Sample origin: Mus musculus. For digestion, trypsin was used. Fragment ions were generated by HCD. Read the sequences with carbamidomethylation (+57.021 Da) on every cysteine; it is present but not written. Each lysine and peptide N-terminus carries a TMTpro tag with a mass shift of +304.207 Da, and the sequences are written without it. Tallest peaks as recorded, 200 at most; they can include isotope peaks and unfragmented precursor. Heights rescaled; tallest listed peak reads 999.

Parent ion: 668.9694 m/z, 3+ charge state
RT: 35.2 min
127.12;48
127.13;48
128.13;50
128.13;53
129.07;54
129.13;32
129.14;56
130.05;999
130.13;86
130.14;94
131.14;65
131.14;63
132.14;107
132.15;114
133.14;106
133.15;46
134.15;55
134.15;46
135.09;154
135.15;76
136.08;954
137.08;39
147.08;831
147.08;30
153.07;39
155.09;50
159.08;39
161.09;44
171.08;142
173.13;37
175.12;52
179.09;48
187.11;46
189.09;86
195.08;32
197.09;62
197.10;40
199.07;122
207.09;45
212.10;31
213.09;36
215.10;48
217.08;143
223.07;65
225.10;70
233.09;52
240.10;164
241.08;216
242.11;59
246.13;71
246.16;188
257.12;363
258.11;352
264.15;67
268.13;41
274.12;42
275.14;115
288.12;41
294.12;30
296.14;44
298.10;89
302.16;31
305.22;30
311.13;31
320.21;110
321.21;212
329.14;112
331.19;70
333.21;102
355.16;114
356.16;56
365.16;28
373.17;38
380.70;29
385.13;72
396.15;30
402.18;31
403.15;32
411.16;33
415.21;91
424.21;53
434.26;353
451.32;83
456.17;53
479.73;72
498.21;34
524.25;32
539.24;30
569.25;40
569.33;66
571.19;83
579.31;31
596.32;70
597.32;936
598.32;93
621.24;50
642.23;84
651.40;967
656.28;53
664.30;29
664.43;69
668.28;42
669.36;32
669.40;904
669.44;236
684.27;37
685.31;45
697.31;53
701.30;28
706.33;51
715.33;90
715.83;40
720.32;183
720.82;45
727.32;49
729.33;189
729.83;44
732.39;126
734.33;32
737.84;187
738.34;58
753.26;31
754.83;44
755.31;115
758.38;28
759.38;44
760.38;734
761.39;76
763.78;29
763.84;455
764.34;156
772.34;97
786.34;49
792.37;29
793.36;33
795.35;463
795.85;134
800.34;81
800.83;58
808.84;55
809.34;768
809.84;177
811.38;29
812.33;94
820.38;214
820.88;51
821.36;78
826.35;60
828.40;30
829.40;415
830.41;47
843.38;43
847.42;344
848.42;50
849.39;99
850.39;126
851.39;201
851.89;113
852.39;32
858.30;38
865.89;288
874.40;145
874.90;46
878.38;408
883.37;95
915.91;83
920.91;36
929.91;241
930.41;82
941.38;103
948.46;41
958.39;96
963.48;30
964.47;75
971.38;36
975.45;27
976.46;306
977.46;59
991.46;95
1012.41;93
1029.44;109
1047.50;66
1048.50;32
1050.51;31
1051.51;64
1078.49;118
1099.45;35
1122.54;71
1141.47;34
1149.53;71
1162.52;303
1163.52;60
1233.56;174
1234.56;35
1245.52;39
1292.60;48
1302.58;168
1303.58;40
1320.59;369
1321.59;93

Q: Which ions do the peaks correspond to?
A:
  147.08 y1 +Q
  275.14 y2 +Q
  685.31 y5 +HCI
  772.34 y6 +S
  843.38 y7 +A
  1029.44 y9 +AD
  1245.52 y11 +SE
  434.26 b1 +E
  597.32 b2 +Y
  760.38 b3 +Y
  847.42 b4 +S
  976.46 b5 +E
  1047.50 b6 +A
  1162.52 b7 +D
  1233.56 b8 +A
  1320.59 b9 +S
  729.33 b10++ +H
  809.34 b11++ +C
  865.89 b12++ +I
  929.91 b13++ +Q
  129.07 y1-H2O
  257.12 y2-H2O
  258.11 y2-NH3
  755.31 y6-NH3
  826.35 y7-NH3
  941.38 y8-NH3
  1012.41 y9-NH3
  579.31 b2-H2O
  829.40 b4-H2O
  1302.58 b9-H2O
  720.32 b10-H2O++
  800.34 b11-H2O++
  920.91 b13-H2O++
  569.33 a2
  732.39 a3
  948.46 a5
  1292.60 a9
  159.08 internal AS
  189.09 internal SE-CO
  197.10 internal SH-CO
  199.07 internal SE-H2O
  207.09 internal SH-H2O
  217.08 internal SE
  225.10 internal SH
  246.13 internal CI-CO
  274.12 internal CI
  288.12 internal SEA
  296.14 internal ASH
  298.10 internal HC
  385.13 internal SHC
  402.18 internal CIQ
  403.15 internal SEAD
  411.16 internal DASH
  456.17 internal ASHC
  498.21 internal SHCI
  539.24 internal HCIQ
  136.08 imm(Y)
  305.22 cleaved tag
  127.12 reporter ion
  127.13 reporter ion
  128.13 reporter ion
  128.13 reporter ion
  129.13 reporter ion
  129.14 reporter ion
  130.13 reporter ion
  130.14 reporter ion
  131.14 reporter ion
  131.14 reporter ion
  132.14 reporter ion
  132.15 reporter ion
  133.14 reporter ion
  133.15 reporter ion
  134.15 reporter ion
  134.15 reporter ion
  135.15 reporter ion
  137.08 imm(Y) M+1
  598.32 b2 M+1
  720.82 b10-H2O++ M+1
  729.83 b10++ M+1
  761.39 b3 M+1
  800.83 b11-H2O++ M+1
  809.84 b11++ M+1
  830.41 b4-H2O M+1
  848.42 b4 M+1
  930.41 b13++ M+1
  977.46 b5 M+1
  1048.50 b6 M+1
  1163.52 b7 M+1
  1234.56 b8 M+1
  1303.58 b9-H2O M+1
  1321.59 b9 M+1

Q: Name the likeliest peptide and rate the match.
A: EYYSEADASHCIQQ - 0.99

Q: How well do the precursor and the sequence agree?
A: theoretical_mz=668.9691; error=+0.4 ppm.